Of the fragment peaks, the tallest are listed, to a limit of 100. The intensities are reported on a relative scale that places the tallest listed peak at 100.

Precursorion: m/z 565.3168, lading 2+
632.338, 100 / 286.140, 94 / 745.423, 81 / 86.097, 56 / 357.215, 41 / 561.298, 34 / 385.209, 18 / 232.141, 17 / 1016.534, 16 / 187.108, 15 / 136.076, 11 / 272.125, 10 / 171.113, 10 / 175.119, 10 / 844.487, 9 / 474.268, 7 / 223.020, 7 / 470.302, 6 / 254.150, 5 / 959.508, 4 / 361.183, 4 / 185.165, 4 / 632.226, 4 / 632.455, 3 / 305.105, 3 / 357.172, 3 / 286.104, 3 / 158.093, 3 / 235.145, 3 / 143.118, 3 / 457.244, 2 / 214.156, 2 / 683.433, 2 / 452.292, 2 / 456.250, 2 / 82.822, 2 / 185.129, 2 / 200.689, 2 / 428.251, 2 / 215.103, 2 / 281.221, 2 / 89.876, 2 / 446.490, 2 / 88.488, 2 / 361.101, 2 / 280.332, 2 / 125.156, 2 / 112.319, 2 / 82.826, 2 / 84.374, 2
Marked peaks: 175.119 -> y1, 232.141 -> y2, 361.183 -> y3, 474.268 -> y4, 561.298 -> y5, 632.338 -> y6, 745.423 -> y7, 844.487 -> y8, 1016.534 -> y10, 171.113 -> b2, 286.140 -> b3, 385.209 -> b4, 158.093 -> y1-NH3, 457.244 -> y4-NH3, 143.118 -> a2, 357.215 -> a4, 185.129 -> internal-IA, 187.108 -> internal-DV-CO, 215.103 -> internal-DV, 272.125 -> internal-GDV, 86.097 -> imm(L/I)
Top candidate: LGDVIASLEGR
Reliability: confident
Modifications: none
Theoretical neutral mass: 1128.6139 Da
Matched intensity: 86%
Bonds covered: 10 of 10
Protein: Adenylate kinase (ADK1, A0A8S9A1C4)
Location: 11-21
Measured neutral mass: 1128.619 Da
Residues the ladder does not order: none

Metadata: The sample was obtained from Sordaria macrospora. Sample details: genotype: wild type; medium: SWG medium. For digestion, trypsin was used. Instrument: Q Exactive HF; fragmentation: HCD.